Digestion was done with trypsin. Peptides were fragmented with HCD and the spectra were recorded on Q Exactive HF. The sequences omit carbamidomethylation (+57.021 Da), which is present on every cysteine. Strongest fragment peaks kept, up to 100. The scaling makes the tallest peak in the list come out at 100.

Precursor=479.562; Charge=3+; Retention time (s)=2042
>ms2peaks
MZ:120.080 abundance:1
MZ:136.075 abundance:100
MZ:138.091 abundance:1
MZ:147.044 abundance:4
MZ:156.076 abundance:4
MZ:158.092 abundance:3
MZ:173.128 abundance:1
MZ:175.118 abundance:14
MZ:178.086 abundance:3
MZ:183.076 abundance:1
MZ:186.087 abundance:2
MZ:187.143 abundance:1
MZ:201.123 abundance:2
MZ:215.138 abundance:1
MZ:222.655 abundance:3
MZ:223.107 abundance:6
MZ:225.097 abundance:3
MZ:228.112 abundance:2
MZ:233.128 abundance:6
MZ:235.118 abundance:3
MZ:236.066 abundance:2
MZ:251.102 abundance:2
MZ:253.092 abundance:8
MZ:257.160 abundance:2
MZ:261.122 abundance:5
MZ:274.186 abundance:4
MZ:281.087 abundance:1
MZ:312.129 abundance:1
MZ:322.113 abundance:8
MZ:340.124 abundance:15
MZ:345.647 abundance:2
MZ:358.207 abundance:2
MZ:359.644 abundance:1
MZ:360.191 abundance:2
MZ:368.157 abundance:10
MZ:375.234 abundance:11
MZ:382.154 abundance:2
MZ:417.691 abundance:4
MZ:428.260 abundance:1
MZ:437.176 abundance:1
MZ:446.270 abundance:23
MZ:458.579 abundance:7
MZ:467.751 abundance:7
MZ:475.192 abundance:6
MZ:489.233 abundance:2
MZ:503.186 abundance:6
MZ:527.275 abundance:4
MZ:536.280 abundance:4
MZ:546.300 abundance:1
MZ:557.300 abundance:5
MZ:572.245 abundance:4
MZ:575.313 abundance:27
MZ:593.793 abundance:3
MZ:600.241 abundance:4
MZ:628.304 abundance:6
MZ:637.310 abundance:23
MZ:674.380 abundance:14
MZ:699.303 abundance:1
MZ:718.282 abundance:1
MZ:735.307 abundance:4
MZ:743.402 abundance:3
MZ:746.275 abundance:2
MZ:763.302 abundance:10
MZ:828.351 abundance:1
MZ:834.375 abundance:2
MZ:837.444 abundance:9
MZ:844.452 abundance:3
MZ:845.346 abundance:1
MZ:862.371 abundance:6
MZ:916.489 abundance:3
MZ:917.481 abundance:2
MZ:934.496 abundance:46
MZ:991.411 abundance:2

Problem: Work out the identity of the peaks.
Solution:
* 136.075 = imm Y
* 158.092 = y(1)-NH3+
* 173.128 = int. TV-CO
* 175.118 = y(1)+
* 201.123 = int. TV
* 223.107 = a(2)+
* 225.097 = int. DH-CO
* 233.128 = int. PY-CO
* 235.118 = int. HP
* 251.102 = b(2)+
* 253.092 = int. DH
* 257.160 = y(2)-NH3+
* 261.122 = int. PY
* 274.186 = y(2)+
* 322.113 = int. SDH-H2O
* 340.124 = int. SDH
* 358.207 = y(3)-NH3+
* 360.191 = int. PYV
* 375.234 = y(3)+
* 382.154 = b(6)++
* 428.260 = y(4)-H2O+
* 437.176 = int. SDHP
* 446.270 = y(4)+
* 467.751 = y(8)++
* 475.192 = a(4)+
* 489.233 = int. PYVE
* 503.186 = b(4)+
* 527.275 = y(9)-H2O++
* 536.280 = y(9)++
* 557.300 = y(5)-H2O+
* 572.245 = a(5)+
* 575.313 = y(5)+
* 593.793 = y(10)++
* 600.241 = b(5)+
* 628.304 = y(11)-H2O++
* 637.310 = y(11)++
* 674.380 = y(6)+
* 735.307 = a(6)+
* 763.302 = b(6)+
* 834.375 = a(7)+
* 837.444 = y(7)+
* 862.371 = b(7)+
* 916.489 = y(8)-H2O+
* 934.496 = y(8)+
* 991.411 = b(8)+

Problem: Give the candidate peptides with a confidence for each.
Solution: YSDHPYVEATVR, firm, 99%

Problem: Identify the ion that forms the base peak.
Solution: The annotation at m/z 136.075 is imm Y, which stands for the immonium ion of tyrosine.

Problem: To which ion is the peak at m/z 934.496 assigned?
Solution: The peak at m/z 934.496 is y(8)+: the last 8 residues (PYVEATVR), charge 1+.

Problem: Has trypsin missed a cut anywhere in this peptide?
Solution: No missed cleavages.

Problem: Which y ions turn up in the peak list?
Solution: y1, y2, y3, y4, y5, y6, y7, y8, y9, y10 and y11.